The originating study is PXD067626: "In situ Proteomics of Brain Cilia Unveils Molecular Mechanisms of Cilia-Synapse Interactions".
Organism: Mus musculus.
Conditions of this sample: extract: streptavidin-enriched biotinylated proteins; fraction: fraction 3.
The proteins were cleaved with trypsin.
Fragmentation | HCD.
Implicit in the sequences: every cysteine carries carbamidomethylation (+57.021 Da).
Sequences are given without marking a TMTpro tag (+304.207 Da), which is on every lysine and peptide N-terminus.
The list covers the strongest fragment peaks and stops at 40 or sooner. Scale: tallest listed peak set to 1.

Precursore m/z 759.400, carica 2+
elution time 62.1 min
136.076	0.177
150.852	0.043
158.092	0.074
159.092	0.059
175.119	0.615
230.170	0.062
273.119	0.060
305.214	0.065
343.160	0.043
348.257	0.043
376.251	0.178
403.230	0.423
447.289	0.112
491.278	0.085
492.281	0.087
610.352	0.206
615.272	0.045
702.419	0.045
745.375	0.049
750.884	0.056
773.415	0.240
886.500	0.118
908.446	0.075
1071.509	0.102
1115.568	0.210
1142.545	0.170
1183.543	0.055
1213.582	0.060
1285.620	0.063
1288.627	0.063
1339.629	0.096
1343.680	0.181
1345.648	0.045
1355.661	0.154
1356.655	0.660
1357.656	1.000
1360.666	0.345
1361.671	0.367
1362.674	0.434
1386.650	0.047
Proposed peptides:
1. AAYYLNDLDR, 0.99
Mods: only the fixed ones | Share of listed intensity explained: 46% | Neutral mass: 1516.785 Da | Order not shown by the fragments: N6-D7, L8-D9
Peaks accounted for: y1 175.119 | y3 403.230 | y7 908.446 | y8 1071.509 | y9 1142.545 | b1 376.251 | b2 447.289 | b3 610.352 | b4 773.415 | b5 886.500 | b7 1115.568 | b9 1343.680 | y1-NH3 158.092 | y2-NH3 273.119 | y5-NH3 615.272 | a1 348.257 | prec-NH3++ 750.884 | internal LND 343.160 | imm(Y) 136.076 | whole tag 305.214